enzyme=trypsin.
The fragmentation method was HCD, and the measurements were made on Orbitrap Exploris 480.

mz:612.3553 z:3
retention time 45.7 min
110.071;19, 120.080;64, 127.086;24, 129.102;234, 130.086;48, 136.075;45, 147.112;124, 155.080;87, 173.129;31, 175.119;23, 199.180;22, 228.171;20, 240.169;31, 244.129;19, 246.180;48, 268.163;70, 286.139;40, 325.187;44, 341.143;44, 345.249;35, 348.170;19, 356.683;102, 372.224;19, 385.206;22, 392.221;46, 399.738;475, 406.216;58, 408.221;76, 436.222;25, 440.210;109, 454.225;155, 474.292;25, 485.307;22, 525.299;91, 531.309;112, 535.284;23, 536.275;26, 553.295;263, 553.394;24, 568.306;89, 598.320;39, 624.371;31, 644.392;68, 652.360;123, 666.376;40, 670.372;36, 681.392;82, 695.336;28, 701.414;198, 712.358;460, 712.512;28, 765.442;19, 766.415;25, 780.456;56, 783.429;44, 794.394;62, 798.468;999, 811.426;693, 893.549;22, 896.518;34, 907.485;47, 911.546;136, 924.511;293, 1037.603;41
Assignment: SGVKPENVIIPGIGEVVK (confident, 99%)
Elemental formula: C83H143N21O25
Calculated mass: 1834.0564 Da
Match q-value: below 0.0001
Neutral mass: 1834.044 Da
Stretches of unproven order: S1-V3, P5-E6
Ions assigned: y(1) 147.112, y(2) 246.180, y(3) 345.249, y(3) 2+ 173.129, y(4) 474.292, y(5) 531.309, y(6) 644.392, y(7) 701.414, y(8) 798.468, y(8) 2+ 399.738, y(9) 911.546, b(3) 244.129, b(4) 372.224, b(6) 598.320, b(7) 712.358, b(7) 2+ 356.683, b(8) 811.426, b(8) 2+ 406.216, b(9) 924.511, b(10) 1037.603, b(14) 2+ 681.392, y(1)-H2O 129.102, y(1)-NH3 130.086, y(2)-H2O 228.171, y(8)-H2O 780.456, y(9)-H2O 893.549, b(7)-NH3 695.336, b(7)-NH3 2+ 348.170, b(8)-NH3 794.394, b(9)-NH3 907.485, a(8) 783.429, a(9) 896.518, int(PG-CO) 127.086, int(PG) 155.080, int(IPG) 268.163, int(GEV) 286.139, int(PGIG) 325.187, int(PEN) 341.143, int(GEVV) 385.206, int(PENV) 440.210, int(PGIGE) 454.225, int(PENVI) 553.295, int(PENVII) 666.376